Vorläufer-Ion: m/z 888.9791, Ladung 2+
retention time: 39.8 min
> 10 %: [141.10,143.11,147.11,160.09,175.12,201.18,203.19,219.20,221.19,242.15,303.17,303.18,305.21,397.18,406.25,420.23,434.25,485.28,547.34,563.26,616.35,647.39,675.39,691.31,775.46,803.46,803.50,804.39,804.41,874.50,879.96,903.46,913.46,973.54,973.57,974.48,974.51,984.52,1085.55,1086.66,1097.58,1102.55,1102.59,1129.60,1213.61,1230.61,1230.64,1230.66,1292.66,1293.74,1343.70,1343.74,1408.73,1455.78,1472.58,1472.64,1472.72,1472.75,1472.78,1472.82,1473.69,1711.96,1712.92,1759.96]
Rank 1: [+304.2054]-ELQQAVLQMEQR (near certain)
Monoisotopic mass: 1775.9507 Da
Explained intensity: 40%
Backbone bonds with an ion: 10 of 11
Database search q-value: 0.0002
Protein: Nucleobindin-1 (Nucb1, Q02819)
Position in protein: 387-398
Organism: Mus musculus
Measured neutral mass: 1775.944 Da
Order not fixed by the main ion series: M9-E10
Fragment assignments: [(175.12, "y1"), (303.18, "y2"), (563.26, "y4"), (691.31, "y5"), (804.41, "y6"), (903.46, "y7"), (974.51, "y8"), (1102.59, "y9"), (1230.64, "y10"), (1343.70, "y11"), (434.25, "b1"), (547.34, "b2"), (675.39, "b3"), (803.46, "b4"), (874.50, "b5"), (973.57, "b6"), (1086.66, "b7"), (1085.55, "y9-NH3"), (1213.61, "y10-NH3"), (406.25, "a1"), (879.96, "p-H2O++"), (305.21, "whole tag")]

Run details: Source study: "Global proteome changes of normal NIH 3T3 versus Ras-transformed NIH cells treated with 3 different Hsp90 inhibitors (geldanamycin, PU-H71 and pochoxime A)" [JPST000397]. The sample was obtained from Mus musculus. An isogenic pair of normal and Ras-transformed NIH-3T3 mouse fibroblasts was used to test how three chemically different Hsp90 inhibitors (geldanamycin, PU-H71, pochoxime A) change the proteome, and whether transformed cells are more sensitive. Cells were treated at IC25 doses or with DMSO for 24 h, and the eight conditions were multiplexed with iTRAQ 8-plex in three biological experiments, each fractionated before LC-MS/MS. Conditions of this sample: material: cultured fibroblast cells; time: 24 h treatment; medium: DMEM with 10% fetal bovine serum; mixed in run: normal NIH-3T3 and Ras-transformed NIH-3T3 cells treated with vehicle (DMSO), geldanamycin, PU-H71 or pochoxime A. The enzyme used for digestion was trypsin. What were the spectra measured on? TripleTOF 5600.